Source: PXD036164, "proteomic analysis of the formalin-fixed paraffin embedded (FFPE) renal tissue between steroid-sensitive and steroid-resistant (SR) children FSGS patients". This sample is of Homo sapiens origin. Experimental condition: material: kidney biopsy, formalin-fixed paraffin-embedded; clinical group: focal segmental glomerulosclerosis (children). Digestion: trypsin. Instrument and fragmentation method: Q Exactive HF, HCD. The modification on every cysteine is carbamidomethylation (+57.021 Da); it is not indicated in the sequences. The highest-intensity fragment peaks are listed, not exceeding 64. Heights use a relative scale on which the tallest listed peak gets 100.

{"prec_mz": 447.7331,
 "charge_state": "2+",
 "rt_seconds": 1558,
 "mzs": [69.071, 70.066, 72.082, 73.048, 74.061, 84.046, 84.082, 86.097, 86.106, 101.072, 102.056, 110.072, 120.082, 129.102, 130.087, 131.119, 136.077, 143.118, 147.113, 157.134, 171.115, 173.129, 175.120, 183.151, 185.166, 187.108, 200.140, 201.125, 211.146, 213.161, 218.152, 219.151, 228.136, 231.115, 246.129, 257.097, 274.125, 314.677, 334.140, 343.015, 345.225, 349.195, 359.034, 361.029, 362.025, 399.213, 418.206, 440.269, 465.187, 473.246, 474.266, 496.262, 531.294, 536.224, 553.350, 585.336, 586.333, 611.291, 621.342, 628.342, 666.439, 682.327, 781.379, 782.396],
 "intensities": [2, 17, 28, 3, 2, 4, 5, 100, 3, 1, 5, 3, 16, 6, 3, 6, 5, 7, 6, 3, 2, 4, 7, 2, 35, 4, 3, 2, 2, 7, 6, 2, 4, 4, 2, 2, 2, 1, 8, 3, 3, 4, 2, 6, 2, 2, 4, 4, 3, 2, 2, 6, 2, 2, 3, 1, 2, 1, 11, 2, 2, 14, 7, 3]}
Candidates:
1. LCFEGLR - confident, 98%
Modifications: only the fixed ones; Molecular formula: C39H63N11O11S; Monoisotopic mass: 893.4429 Da; Error: +9.7 ppm; Matched intensity: 40%; Bond coverage: 5 of 6; Order taken from the database: G5-L6
Explained peaks:
  84.046 immonium E-H2O
  86.097 immonium L/I
  102.056 immonium E
  120.082 immonium F
  175.120 y1
  246.129 a2
  274.125 b2
  334.140 internal FEG
  345.225 y3
  474.266 y4
  621.342 y5
  781.379 y6
Another precursor seems to contribute: LVADFMAK (2+), giving y1 147.113, b2 213.161, y2 218.152, y3 349.195, y4 496.262, y5 611.291, y6 682.327